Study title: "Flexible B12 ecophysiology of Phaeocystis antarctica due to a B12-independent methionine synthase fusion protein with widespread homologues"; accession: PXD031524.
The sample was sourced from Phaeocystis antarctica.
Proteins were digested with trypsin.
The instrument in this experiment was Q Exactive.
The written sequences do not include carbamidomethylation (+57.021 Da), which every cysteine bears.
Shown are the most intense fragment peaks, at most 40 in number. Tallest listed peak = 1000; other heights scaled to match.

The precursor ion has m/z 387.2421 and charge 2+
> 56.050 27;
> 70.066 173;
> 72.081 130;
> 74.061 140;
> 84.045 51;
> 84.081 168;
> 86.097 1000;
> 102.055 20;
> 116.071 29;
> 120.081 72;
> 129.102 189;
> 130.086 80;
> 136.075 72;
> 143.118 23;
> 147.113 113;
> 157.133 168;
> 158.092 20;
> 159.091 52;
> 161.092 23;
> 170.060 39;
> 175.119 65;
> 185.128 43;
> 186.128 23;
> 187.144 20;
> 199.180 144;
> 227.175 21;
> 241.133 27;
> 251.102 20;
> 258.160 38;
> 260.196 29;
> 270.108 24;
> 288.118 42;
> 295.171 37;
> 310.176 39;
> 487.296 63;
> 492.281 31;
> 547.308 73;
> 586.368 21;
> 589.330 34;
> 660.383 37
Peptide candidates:
1. LLGETLK, 0.85
Elemental formula: C35H64N8O11
Calculated monoisotopic mass: 772.4695 Da
Precursor error: +0.2 ppm
Share of listed intensity explained: 61%
Bonds covered: 3 of 6
Source protein: Thioredoxin domain-containing protein (PANT1444_LOCUS3038, A0A7S0E2L2)
Protein positions: 6-12
Organism: Phaeocystis antarctica
Assigned peaks: 147.113 y1; 260.196 y2; 547.308 y5; 227.175 b2; 129.102 y1-H2O; 130.086 y1-NH3; 199.180 a2; 270.108 internal GET-H2O; 288.118 internal GET; 74.061 T immonium; 84.045 E-H2O immonium; 84.081 K-NH3 immonium; 86.097 L/I immonium; 102.055 E immonium